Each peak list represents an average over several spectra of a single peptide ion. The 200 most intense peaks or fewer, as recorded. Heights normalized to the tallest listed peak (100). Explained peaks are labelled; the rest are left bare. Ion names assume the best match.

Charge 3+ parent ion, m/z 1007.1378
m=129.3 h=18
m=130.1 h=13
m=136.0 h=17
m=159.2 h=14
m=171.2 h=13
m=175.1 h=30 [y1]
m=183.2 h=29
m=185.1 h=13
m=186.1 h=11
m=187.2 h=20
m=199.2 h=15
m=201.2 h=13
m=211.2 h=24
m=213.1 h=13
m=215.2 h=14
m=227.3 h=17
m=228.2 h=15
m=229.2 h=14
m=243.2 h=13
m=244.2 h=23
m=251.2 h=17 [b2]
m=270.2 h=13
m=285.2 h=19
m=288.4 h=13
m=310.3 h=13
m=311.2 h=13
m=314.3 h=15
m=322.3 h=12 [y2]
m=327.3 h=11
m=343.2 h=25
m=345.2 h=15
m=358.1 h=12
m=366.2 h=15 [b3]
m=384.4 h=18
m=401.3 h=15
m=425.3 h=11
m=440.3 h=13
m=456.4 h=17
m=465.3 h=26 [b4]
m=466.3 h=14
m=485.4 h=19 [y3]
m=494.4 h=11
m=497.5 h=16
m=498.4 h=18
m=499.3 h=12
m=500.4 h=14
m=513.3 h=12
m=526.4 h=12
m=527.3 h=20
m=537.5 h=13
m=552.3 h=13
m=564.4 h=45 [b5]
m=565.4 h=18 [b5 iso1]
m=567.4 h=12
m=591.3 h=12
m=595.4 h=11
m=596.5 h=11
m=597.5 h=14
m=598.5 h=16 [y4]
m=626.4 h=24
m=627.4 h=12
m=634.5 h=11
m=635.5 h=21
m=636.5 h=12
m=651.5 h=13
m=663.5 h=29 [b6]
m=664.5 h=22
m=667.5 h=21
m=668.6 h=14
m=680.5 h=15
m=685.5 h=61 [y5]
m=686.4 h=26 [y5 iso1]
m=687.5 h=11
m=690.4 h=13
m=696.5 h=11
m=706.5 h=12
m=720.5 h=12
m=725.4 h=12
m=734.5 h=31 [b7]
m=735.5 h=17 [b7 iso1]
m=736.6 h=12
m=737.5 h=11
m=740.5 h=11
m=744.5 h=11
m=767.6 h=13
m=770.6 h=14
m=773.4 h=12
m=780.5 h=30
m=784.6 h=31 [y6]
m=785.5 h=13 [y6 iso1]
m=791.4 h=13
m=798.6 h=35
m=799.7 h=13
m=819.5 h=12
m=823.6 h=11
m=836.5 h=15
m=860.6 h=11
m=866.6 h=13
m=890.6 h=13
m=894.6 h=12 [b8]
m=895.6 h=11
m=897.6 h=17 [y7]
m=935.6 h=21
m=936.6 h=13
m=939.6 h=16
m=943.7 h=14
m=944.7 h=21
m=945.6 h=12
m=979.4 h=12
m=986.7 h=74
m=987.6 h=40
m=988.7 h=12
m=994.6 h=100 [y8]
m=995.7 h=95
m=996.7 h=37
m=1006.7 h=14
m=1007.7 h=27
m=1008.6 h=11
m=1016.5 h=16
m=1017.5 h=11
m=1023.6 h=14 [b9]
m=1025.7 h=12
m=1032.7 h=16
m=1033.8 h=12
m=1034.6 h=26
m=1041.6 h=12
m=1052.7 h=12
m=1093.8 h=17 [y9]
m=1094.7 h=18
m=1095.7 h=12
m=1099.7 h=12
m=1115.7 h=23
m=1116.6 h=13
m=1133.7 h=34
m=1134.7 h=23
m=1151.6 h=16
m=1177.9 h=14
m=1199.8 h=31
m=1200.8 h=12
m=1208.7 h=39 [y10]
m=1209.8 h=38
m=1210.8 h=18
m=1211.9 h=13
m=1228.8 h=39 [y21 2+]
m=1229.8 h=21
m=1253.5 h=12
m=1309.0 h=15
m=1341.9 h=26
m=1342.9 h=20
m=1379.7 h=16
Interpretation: HLDVVVAC[+57.0215]EDDDDNDVDVPLVSIYFR (confidence 0.99)
Mods: carbamidomethylation on C8; Chemical formula: C131H199N33O47S; Calculated mass: 3018.3917 Da; Cleavages seen: 18 of 25; Order not shown by the fragments: H1-L2, D10-V16

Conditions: Sample origin: Zea mays. The technique used to fragment the peptides was HCD. The fragment scans are low resolution (about ±0.5 m/z).